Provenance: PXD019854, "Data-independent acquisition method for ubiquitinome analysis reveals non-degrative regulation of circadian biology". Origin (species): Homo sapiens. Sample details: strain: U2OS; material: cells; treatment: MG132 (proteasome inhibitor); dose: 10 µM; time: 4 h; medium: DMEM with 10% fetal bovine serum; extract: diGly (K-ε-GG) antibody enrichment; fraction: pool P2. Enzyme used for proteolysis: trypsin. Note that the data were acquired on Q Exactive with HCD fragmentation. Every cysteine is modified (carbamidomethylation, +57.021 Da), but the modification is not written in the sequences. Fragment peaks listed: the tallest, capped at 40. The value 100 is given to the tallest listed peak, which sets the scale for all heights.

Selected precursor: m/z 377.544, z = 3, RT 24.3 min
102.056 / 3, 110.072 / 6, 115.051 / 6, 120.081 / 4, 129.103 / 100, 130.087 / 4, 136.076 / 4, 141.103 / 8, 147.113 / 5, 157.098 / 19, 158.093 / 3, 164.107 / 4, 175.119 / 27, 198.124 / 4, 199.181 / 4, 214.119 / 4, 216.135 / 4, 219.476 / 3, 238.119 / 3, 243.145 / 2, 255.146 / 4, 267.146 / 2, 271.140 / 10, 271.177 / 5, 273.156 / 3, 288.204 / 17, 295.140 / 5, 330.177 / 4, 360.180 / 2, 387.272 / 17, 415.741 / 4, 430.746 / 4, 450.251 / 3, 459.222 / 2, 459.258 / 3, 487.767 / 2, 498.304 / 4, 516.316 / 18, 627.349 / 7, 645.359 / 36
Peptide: GVSK(+114.04)EEVIR
Probability: 0.99
Chemical formula: C47H83N15O17
Monoisotopic mass: 1129.6091 Da
Intensity explained: 72%
Species: Homo sapiens
Peak assignments: 102.06 immonium E; 129.10 a2; 157.10 b2; 158.09 y1-NH3; 175.12 y1; 216.14 a3; 271.18 y2-NH3; 288.20 y2; 330.18 SK(+114.04) internal; 387.27 y3; 459.22 SK(+114.04)E internal; 487.77 y7++; 498.30 y4-H2O; 516.32 y4; 627.35 y5-H2O; 645.36 y5